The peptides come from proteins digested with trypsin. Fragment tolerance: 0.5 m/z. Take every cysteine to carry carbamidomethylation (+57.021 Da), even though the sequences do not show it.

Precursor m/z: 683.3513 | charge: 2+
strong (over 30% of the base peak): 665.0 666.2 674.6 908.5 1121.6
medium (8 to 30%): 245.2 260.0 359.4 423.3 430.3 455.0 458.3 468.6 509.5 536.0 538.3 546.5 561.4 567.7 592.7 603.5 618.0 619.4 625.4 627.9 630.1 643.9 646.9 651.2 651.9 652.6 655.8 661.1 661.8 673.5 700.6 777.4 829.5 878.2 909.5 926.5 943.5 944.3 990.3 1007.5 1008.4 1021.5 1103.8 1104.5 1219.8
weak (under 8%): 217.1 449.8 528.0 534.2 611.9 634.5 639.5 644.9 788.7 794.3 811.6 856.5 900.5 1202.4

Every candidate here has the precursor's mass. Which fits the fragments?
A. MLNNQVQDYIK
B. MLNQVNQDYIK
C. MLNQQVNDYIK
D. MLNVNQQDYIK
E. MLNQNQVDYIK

D, that is, MLNVNQQDYIK. Count of matched b and y ions: 13 for A, 13 for B, 12 for C, 17 for D and 11 for E.

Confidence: 0.99
Peaks accounted for:
423.3: y(3)+
538.3: y(4)+
666.2: y(5)+
794.3: y(6)+
908.5: y(7)+
455.0: y(7)++
1007.5: y(8)+
1121.6: y(9)+
561.4: y(9)++
618.0: y(10)++
245.2: b(2)+
458.3: b(4)+
943.5: b(8)+
777.4: y(6)-NH3+
217.1: a(2)+
430.3: a(4)+
674.6: precursor-H2O++
909.5: y(7)+ iso1
944.3: b(8)+ iso1
1008.4: y(8)+ iso1